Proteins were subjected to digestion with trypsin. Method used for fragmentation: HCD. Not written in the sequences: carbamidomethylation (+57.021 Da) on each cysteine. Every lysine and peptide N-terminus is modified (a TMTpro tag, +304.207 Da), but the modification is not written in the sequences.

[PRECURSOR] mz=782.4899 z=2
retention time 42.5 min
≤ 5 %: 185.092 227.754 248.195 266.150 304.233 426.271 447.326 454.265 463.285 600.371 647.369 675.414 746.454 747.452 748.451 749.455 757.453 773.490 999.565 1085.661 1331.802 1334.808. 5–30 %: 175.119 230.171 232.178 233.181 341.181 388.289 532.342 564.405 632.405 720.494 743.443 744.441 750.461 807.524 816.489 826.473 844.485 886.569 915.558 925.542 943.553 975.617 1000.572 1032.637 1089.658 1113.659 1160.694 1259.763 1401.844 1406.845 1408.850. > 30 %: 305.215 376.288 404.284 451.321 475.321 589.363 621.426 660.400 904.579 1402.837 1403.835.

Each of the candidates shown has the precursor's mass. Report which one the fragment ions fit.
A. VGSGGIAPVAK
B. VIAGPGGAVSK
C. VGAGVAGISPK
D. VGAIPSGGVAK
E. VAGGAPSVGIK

Option E.

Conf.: very strong
Fragment assignments: y1 +K at 451.321, y2 +I at 564.405, y3 +G at 621.426, y4 +V at 720.494, y5 +S at 807.524, y6 +P at 904.579, y7 +A at 975.617, y8 +G at 1032.637, y9 +G at 1089.658, y10 +A at 1160.694, b1 +V at 404.284, b2 +A at 475.321, b3 +G at 532.342, b4 +G at 589.363, b5 +A at 660.400, b6 +P at 757.453, b7 +S at 844.485, b8 +V at 943.553, b9 +G at 1000.572, b10 +I at 1113.659, y6-H2O at 886.569, b7-H2O at 826.473, b8-H2O at 925.542, a1 at 376.288, a2 at 447.326, a5 at 632.405, a7 at 816.489, a8 at 915.558, a10 at 1085.661, parent-H2O 2+ at 773.490, PS internal at 185.092, PSVG internal at 341.181, PSVGI internal at 454.265, whole tag at 305.215